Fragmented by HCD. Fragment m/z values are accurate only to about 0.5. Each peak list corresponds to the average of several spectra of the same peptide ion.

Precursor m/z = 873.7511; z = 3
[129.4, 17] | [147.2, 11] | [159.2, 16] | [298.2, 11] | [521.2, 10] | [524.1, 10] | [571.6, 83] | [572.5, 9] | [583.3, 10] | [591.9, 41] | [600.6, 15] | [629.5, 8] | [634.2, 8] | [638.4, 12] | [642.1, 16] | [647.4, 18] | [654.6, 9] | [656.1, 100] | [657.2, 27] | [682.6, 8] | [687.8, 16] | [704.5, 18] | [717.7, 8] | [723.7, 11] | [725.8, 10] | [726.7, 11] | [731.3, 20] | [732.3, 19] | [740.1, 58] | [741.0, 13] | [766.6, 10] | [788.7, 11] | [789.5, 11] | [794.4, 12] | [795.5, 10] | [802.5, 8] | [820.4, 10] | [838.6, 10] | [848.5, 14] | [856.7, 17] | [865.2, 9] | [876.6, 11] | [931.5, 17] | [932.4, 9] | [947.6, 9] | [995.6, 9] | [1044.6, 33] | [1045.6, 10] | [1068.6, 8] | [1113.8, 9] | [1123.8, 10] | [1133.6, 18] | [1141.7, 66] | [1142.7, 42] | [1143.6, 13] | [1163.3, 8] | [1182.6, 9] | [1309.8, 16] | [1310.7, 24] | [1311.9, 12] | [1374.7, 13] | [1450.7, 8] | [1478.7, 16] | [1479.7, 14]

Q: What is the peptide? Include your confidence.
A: [+42.0106]-SWFGHHHHNQPAPPASGPNQVFK
Estimated confidence: almost certain
Competing matches: none close

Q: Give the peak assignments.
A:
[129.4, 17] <n/a> | [147.2, 11] <y1> | [159.2, 16] <imm(W)> | [298.2, 11] <b2-H2O> | [521.2, 10] <n/a> | [524.1, 10] <n/a> | [571.6, 83] <y11(2+)> | [572.5, 9] <n/a> | [583.3, 10] <n/a> | [591.9, 41] <b9(2+)> | [600.6, 15] <n/a> | [629.5, 8] <n/a> | [634.2, 8] <n/a> | [638.4, 12] <n/a> | [642.1, 16] <n/a> | [647.4, 18] <n/a> | [654.6, 9] <n/a> | [656.1, 100] <n/a> | [657.2, 27] <n/a> | [682.6, 8] <n/a> | [687.8, 16] <n/a> | [704.5, 18] <b11(2+)> | [717.7, 8] <n/a> | [723.7, 11] <n/a> | [725.8, 10] <n/a> | [726.7, 11] <n/a> | [731.3, 20] <n/a> | [732.3, 19] <n/a> | [740.1, 58] <b12(2+)> | [741.0, 13] <n/a> | [766.6, 10] <n/a> | [788.7, 11] <b13(2+)> | [789.5, 11] <y7> | [794.4, 12] <b6> | [795.5, 10] <n/a> | [802.5, 8] <n/a> | [820.4, 10] <n/a> | [838.6, 10] <n/a> | [848.5, 14] <n/a> | [856.7, 17] <n/a> | [865.2, 9] <n/a> | [876.6, 11] <y8> | [931.5, 17] <b7> | [932.4, 9] <b7 isotope> | [947.6, 9] <y9> | [995.6, 9] <n/a> | [1044.6, 33] <y10> | [1045.6, 10] <y10 isotope> | [1068.6, 8] <b8> | [1113.8, 9] <n/a> | [1123.8, 10] <n/a> | [1133.6, 18] <n/a> | [1141.7, 66] <y11> | [1142.7, 42] <y11 isotope> | [1143.6, 13] <n/a> | [1163.3, 8] <n/a> | [1182.6, 9] <b9> | [1309.8, 16] <y13> | [1310.7, 24] <b10> | [1311.9, 12] <n/a> | [1374.7, 13] <n/a> | [1450.7, 8] <n/a> | [1478.7, 16] <b12> | [1479.7, 14] <b12 isotope>